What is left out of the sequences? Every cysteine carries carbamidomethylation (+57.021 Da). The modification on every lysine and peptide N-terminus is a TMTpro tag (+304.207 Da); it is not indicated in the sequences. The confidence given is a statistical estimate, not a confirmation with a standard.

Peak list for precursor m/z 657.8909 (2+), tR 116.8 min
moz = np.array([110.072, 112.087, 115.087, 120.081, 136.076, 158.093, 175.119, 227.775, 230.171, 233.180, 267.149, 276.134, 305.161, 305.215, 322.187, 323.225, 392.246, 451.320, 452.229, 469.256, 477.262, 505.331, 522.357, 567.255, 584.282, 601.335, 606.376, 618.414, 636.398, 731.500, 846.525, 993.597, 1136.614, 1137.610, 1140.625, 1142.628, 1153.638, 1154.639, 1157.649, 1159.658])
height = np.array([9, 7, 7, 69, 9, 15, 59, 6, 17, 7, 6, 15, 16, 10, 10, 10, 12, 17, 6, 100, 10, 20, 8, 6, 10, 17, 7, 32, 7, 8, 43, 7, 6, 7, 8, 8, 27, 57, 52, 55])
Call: SLLIDFFR (secure)
Modifications: only the fixed ones
Elemental formula: C57[13C]7H100N12[15N]2O15
Calculated mass: 1313.7668 Da
Precursor error: +0.3 ppm
Share of listed intensity explained: 54%
Assigned peaks: 469.26: y3, 120.08: F immonium, 175.12: y1, 846.53: b5, 618.41: b3, 505.33: b2, 305.16: y2-NH3, 158.09: y1-NH3, 392.25: b1, 305.22: intact tag, 584.28: y4, 322.19: y2, 731.50: b4, 112.09: R-NH3 immonium, 993.60: b6, 452.23: y3-NH3, 567.26: y4-NH3

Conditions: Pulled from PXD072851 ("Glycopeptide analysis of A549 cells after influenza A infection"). The digestion used trypsin. Fragmentation was done with HCD.